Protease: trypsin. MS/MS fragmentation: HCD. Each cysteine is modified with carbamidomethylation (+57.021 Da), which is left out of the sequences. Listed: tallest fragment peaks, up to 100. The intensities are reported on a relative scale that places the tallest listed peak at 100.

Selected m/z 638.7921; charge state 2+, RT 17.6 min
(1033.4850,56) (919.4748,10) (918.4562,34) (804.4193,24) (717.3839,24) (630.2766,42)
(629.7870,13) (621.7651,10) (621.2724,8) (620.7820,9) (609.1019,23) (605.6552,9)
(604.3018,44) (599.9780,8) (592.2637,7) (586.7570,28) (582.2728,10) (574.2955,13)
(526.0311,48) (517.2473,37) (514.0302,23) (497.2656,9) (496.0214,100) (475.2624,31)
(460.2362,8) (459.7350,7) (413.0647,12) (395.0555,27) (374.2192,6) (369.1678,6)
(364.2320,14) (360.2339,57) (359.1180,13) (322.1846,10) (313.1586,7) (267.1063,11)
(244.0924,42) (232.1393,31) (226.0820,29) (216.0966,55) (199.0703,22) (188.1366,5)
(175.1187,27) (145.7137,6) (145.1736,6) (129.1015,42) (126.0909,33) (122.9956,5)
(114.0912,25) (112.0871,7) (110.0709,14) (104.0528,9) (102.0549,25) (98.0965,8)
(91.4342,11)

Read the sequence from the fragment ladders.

The 2+ precursor ion, m/z 638.7921, has neutral mass 1275.570 Da.

y-ion series, C-terminus onward, starting at 19.018 (water plus a proton):
y1 175.1187: +156.1009 = R
y2 232.1393: +57.0206 = G
y3 360.2339: +128.0946 = K
y4 475.2624: +115.0285 = D
y5 604.3018: +129.0394 = E
y6 717.3839: +113.0821 = L/I
y7 804.4193: +87.0354 = S
y8 918.4562: +114.0369 = N
y9 1033.4850: +115.0288 = D
End of the y ladder to MH+: 243.09 = possibly D + Q, or E + N, or G + W (order not shown)

The b ladder begins at 1.007 (a proton) and is read from the N-terminus:
b2 244.0924: +243.0851 = possibly D + Q, or E + N, or G + W (order not shown)
b3 359.1180: +115.0256 = D

These singly charged ions give only part of the sequence: <gap 243.0851>DNSLEDKGR. L stands for leucine or isoleucine, which have the same mass.

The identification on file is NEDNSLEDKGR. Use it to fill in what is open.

243.0851 = NE (calculated 243.086)
Whole peptide: calculated 1275.569 Da, measured 1275.570.

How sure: secure
Peak identities:
Imm-E 102.0549
Imm-R-NH3 112.0871
y1 175.1187
a2 216.0966
b2-H2O 226.0820
y2 232.1393
b2 244.0924
b3 359.1180
y3 360.2339
y8++ 459.7350
y8++ 13C 460.2362
y4 475.2624
y9++ 517.2473
y5 604.3018
prec-H2O++ 629.7870
prec-NH3++ 630.2766
y6 717.3839
y7 804.4193
y8 918.4562
y9 1033.4850